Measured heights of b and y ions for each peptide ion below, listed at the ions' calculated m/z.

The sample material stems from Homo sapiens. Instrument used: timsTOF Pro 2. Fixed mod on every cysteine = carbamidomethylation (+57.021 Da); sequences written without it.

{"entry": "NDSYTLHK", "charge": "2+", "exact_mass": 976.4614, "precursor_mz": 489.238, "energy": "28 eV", "mzs": [230.077, 284.172, 317.109, 397.256, 498.303, 661.367, 694.304, 748.399, 831.363, 863.426], "intensities": [462, 838, 140, 323, 236, 441, 275, 999, 305, 580], "label": ["b2", "y2", "b3", "y3", "y4", "y5", "b6", "y6", "b7", "y7"]}

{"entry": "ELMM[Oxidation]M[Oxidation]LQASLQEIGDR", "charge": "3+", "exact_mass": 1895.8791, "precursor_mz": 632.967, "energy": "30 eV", "mzs": [558.786, 589.294, 717.353, 917.469, 1116.564, 1180.541, 1308.600], "intensities": [779, 653, 669, 858, 936, 999, 779], "label": ["y10^2", "y5", "y6", "y8", "y10", "b10", "b11"]}

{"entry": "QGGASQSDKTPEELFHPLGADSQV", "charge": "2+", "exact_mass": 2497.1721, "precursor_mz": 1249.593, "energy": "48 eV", "mzs": [401.178, 731.295, 786.399, 923.458, 1183.611], "intensities": [629, 196, 999, 318, 202], "label": ["b5", "b8", "y8", "y9", "y11"]}

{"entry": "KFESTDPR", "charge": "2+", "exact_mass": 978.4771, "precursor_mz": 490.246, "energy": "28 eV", "mzs": [272.172, 387.199, 405.213, 593.293, 704.321, 708.320, 851.389], "intensities": [807, 502, 523, 678, 595, 999, 539], "label": ["y2", "y3", "b3", "b5", "y6", "b6", "y7"]}

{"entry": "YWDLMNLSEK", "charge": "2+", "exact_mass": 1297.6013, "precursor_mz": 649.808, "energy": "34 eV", "mzs": [350.150, 363.187, 465.177, 476.271, 578.261, 590.314, 709.301, 721.355, 834.439, 936.428, 949.466, 1135.545, 1152.503], "intensities": [696, 423, 73, 349, 274, 320, 239, 379, 112, 127, 999, 357, 205], "label": ["b2", "y3", "b3", "y4", "b4", "y5", "b5", "y6", "y7", "b7", "y8", "y9", "b9"]}

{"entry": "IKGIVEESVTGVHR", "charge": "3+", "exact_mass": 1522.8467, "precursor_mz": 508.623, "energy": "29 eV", "mzs": [312.178, 411.246, 412.292, 428.742, 468.268, 556.788, 569.315, 640.403, 641.841, 668.384, 705.889, 755.416, 769.445, 856.477, 884.458, 955.546, 1013.501, 1112.569], "intensities": [328, 419, 431, 519, 999, 355, 200, 358, 319, 531, 410, 170, 516, 155, 234, 398, 395, 176], "label": ["y2", "y3", "b4", "b8^2", "y4", "y10^2", "y5", "b6", "y12^2", "y6", "y13^2", "y7", "b7", "b8", "y8", "b9", "y9", "y10"]}

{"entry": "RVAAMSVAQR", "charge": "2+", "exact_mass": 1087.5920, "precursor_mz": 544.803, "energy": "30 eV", "mzs": [691.356, 715.392, 762.393, 786.429, 833.430, 932.498], "intensities": [800, 999, 800, 617, 558, 367], "label": ["y6", "b7", "y7", "b8", "y8", "y9"]}

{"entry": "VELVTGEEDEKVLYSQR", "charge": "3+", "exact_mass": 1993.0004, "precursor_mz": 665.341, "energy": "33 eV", "mzs": [229.118, 303.178, 390.210, 553.273, 599.340, 666.357, 698.341, 726.852, 728.383, 765.425, 777.376, 826.910, 883.452, 947.973], "intensities": [334, 302, 132, 279, 210, 371, 461, 881, 250, 193, 999, 363, 547, 510], "label": ["b2", "y2", "y3", "y4", "b6", "y5", "y11^2", "y12^2", "b7", "y6", "y13^2", "y14^2", "y15^2", "y16^2"]}

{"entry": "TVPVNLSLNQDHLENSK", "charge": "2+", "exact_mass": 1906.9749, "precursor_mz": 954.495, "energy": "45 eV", "mzs": [842.400, 970.459, 1197.586, 1284.618, 1397.702], "intensities": [999, 190, 680, 689, 568], "label": ["y7", "y8", "y10", "y11", "y12"]}

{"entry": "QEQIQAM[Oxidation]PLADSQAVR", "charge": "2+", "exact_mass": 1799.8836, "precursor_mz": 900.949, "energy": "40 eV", "mzs": [274.187, 386.167, 473.283, 499.251, 560.315, 627.310, 675.342, 698.347, 746.379, 845.382, 956.516, 1103.551, 1126.556, 1174.589, 1241.583, 1302.647, 1543.790], "intensities": [885, 670, 291, 708, 626, 727, 948, 778, 999, 531, 500, 645, 386, 519, 563, 557, 234], "label": ["y2", "b3", "y4", "b4", "y5", "b5", "y6", "b6", "y7", "b7", "y9", "y10", "b10", "y11", "b11", "y12", "y14"]}

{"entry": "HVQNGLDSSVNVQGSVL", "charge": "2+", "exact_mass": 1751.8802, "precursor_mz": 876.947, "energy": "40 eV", "mzs": [503.282, 602.351, 649.342, 764.369, 938.433, 1037.501, 1151.544, 1217.637, 1250.612, 1378.671, 1522.724], "intensities": [615, 522, 768, 530, 638, 999, 630, 845, 77, 430, 745], "label": ["y5", "y6", "b6", "b7", "b9", "b10", "b11", "y12", "b12", "b13", "b15"]}